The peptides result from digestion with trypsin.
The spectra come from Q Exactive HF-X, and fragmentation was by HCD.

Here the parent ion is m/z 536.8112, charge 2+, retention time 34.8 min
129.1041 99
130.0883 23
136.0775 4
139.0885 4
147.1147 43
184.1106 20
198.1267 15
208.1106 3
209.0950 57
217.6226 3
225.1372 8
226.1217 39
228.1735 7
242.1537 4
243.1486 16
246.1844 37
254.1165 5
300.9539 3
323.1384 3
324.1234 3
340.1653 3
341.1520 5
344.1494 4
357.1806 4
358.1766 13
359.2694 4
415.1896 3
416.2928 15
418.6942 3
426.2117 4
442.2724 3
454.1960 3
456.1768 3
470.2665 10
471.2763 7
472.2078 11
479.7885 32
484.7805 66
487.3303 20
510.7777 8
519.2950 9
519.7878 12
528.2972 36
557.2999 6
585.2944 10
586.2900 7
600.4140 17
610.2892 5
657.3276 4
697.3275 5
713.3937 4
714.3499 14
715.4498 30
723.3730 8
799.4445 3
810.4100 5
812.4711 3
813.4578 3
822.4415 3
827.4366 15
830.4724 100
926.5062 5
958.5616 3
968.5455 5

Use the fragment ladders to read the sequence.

For the precursor at m/z 536.8112 in charge state 2+, the neutral mass is 1071.608 Da.

y series read C-terminus first; origin at water plus a proton (19.018):
y1 147.1147: +128.0969 = K
y2 246.1844: +99.0697 = V
y3 359.2694: +113.0850 = L/I
y4 416.2928: +57.0234 = G
y5 487.3303: +71.0375 = A
y6 600.4140: +113.0837 = L/I
y7 715.4498: +115.0358 = D
y8 830.4724: +115.0226 = D
y9 958.5616: +128.0892 = K
From the final y ion to the whole peptide (MH+): 114.05 = N

b ladder, starting at 1.007 for a proton, read from the N-terminus:
b2 243.1486: +242.1413 = a gap (could be E + L/I, or K + N, in either order)
b3 358.1766: +115.0280 = D
b5 586.2900: +228.1134 = a gap (could be D + L/I, or E + V, in either order)
b6 657.3276: +71.0376 = A
b7 714.3499: +57.0223 = G
b8 827.4366: +113.0867 = L/I
b9 926.5062: +99.0696 = V
Delta (MH+ - H2O - last b): 128.10 = K

The peptide comes out as NKDDIAGIVK, calculated mass 1071.592 Da. Telling L from I takes more than these masses.

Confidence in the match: 99%
Labelled peaks: 129.1041 (y1-H2O); 130.0883 (y1-NH3); 147.1147 (y1); 225.1372 (b2-H2O); 226.1217 (b2-NH3); 228.1735 (y2-H2O); 242.1537 (int. IAG); 243.1486 (b2); 246.1844 (y2); 340.1653 (b3-H2O); 341.1520 (b3-NH3); 344.1494 (int. DDI); 357.1806 (int. DIAG); 358.1766 (b3); 359.2694 (y3); 415.1896 (int. DDIA); 416.2928 (y4); 456.1768 (b4-NH3); 471.2763 (y9-NH3²⁺); 479.7885 (y9²⁺); 487.3303 (y5); 528.2972 (precursor-NH3²⁺); 586.2900 (b5); 600.4140 (y6); 657.3276 (b6); 697.3275 (b7-NH3); 714.3499 (b7); 715.4498 (y7); 799.4445 (a8); 810.4100 (b8-NH3); 827.4366 (b8); 830.4724 (y8); 926.5062 (b9); 958.5616 (y9)